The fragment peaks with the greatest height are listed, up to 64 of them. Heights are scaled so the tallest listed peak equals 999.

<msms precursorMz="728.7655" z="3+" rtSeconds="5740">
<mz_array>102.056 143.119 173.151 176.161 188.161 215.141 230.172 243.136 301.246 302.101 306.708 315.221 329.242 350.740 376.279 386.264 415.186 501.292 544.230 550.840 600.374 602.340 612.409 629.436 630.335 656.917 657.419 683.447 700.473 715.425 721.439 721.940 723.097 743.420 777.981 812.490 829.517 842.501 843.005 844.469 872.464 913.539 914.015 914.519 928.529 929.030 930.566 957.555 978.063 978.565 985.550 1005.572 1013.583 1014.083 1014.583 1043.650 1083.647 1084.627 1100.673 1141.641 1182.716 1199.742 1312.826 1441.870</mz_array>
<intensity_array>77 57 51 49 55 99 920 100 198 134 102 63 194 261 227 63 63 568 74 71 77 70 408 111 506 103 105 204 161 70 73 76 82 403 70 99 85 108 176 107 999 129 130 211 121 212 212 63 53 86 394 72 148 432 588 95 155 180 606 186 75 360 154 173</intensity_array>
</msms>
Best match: (tmt)-VGDEIEIVGLTEAPRK(tmt)
How sure: almost certain, 99%
Alternative assignments: none
Mods: a TMT 6/10/11-plex tag on the N-terminus and a TMT 6/10/11-plex tag on K16
Theoretical neutral mass: 2183.2567 Da
Precursor error: +8.2 ppm
Matched intensity: 84%
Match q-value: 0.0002
Residues whose order the peaks leave open: P14-R15
Ions assigned:
ion	m/z
imm(E)	102.056
int. LT	215.141
tag ion	230.172
int. EI	243.136
a1	301.246
int. GDE	302.101
y3-17(2+)	306.708
y3(2+)	315.221
b1	329.242
y4(2+)	350.740
y1	376.279
b2	386.264
int. GDEI	415.186
b3	501.292
y8(2+)	550.840
y9(2+)	600.374
a4	602.340
y3-17	612.409
y3	629.436
b4	630.335
y10(2+)	656.917
y10(2+) M+1	657.419
y4-17	683.447
y4	700.473
a5	715.425
y11(2+)	721.439
y11(2+) M+1	721.940
prec-17(3+)	723.097
b5	743.420
y12(2+)	777.981
y5-17	812.490
y5	829.517
y13(2+)	842.501
y13(2+) M+1	843.005
a6	844.469
b6	872.464
y6-17	913.539
y15(2+)	928.529
y15(2+) M+1	929.030
y6	930.566
a7	957.555
b7	985.550
y7	1043.650
y8-17	1083.647
b8	1084.627
y8	1100.673
b9	1141.641
y9-17	1182.716
y9	1199.742
y10	1312.826
y11	1441.870

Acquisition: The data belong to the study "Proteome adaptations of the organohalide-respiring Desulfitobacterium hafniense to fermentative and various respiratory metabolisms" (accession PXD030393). Material from Desulfitobacterium hafniense DCB-2 was analysed. Recorded for this sample: strain: DCB-2; material: cells; extract: OFF-Gel peptide fraction; fraction: 02. Digestion enzyme: trypsin. Spectra from Orbitrap Fusion Lumos, fragmentation method HCD.